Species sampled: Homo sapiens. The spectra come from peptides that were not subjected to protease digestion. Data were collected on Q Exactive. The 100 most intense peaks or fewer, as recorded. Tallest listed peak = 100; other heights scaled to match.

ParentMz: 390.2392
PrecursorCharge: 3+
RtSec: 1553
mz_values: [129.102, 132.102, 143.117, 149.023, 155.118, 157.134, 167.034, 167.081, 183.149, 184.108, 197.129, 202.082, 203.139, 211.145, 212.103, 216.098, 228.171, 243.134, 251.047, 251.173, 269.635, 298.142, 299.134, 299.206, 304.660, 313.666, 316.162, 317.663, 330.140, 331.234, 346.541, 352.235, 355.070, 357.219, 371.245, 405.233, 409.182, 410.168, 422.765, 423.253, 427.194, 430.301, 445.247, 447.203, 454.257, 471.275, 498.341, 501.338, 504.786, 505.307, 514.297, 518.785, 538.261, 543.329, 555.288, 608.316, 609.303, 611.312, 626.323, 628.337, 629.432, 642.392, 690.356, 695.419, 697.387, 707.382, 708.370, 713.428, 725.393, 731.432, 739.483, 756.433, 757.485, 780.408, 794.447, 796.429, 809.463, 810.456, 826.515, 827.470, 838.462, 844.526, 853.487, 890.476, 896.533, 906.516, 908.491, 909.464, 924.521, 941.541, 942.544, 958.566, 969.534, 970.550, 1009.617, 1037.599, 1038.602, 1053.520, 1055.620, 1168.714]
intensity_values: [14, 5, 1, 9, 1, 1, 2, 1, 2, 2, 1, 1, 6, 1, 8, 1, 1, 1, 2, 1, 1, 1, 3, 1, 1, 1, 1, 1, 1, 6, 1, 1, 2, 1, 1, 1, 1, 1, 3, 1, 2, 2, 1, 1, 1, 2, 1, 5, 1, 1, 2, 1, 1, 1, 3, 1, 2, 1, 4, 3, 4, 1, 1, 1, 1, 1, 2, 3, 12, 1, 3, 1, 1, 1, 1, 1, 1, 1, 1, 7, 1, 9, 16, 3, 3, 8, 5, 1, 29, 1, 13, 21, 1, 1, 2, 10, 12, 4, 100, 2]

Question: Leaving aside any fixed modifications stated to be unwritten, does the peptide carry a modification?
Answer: The answer is no.

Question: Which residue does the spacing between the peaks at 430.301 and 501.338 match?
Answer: With a residue mass of 71.037, alanine (A) matches the gap of 71.037.

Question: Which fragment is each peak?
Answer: y1 at 132.102 | a2 at 183.149 | PN-28 internal at 184.108 | NS internal at 202.082 | y2 at 203.139 | b2 at 211.145 | PN internal at 212.103 | SQ internal at 216.098 | VK internal at 228.171 | y5^2+ at 251.173 | PNS internal at 299.134 | KAV internal at 299.206 | NSQ internal at 330.140 | y3 at 331.234 | y8^2+ at 422.765 | PNSQ internal at 427.194 | y4 at 430.301 | y9-17^2+ at 471.275 | y5 at 501.338 | PNSQK internal at 555.288 | PNSQKA internal at 626.323 | y6 at 629.432 | y7 at 757.485 | y8-18 at 826.515 | y8 at 844.526 | y9-17 at 941.541 | y9 at 958.566 | a10 at 1009.617 | b10 at 1037.599 | y10-17 at 1038.602 | y10 at 1055.620

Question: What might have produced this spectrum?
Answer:
1. LPNSQKAVKAL (near certain)